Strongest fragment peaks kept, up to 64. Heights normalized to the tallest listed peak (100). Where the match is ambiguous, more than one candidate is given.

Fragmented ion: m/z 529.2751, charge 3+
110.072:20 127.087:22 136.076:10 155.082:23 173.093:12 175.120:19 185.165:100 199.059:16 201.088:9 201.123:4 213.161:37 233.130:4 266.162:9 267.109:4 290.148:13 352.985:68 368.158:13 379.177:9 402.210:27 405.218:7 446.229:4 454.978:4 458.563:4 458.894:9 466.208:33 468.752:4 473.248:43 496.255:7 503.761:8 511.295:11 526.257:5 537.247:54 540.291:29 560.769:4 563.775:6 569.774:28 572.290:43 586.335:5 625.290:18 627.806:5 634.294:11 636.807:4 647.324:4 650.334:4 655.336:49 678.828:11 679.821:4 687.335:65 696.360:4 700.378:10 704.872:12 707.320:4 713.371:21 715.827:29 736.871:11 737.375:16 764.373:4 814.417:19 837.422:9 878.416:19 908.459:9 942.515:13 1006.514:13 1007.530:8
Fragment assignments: 110.072 -> immonium H, 175.120 -> y1, 185.165 -> a2, 201.123 -> int VT, 213.161 -> b2, 266.162 -> int HK, 267.109 -> int EH, 368.158 -> int TEH, 379.177 -> y3, 402.210 -> y4-CH4SO, 458.563 -> y12³⁺, 466.208 -> y4, 468.752 -> b8²⁺, 473.248 -> y5-CH4SO, 496.255 -> int TEHK, 503.761 -> y9²⁺, 537.247 -> y5, 540.291 -> y10-CH4SO²⁺, 563.775 -> y10-NH3²⁺, 572.290 -> y10²⁺, 586.335 -> y6-CH4SO, 627.806 -> y11-H2O²⁺, 636.807 -> y11²⁺, 650.334 -> y6, 655.336 -> y12-CH4SO²⁺, 678.828 -> y12-NH3²⁺, 687.335 -> y12²⁺, 700.378 -> y7-CH4SO, 704.872 -> y13-CH4SO²⁺, 736.871 -> y13²⁺, 737.375 -> y13²⁺ M+1, 764.373 -> y7, 814.417 -> y8-CH4SO, 878.416 -> y8, 942.515 -> y9-CH4SO, 1006.514 -> y9
Leading candidate: IVTEHKNNLASGM(ox)R
Confidence: almost certain
PTMs: oxidation on M13 | Calculated mass: 1584.8042 Da | Backbone bonds with an ion: 12 of 13 | Source protein: Gametocyte-specific factor 1 (GTSF1, Q8WW33) | Taxon: Homo sapiens | Observed mass: 1584.803 Da | Order taken from the database: G12-M13

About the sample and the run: Sample source (organism): Homo sapiens. Peptide fragmentation: HCD.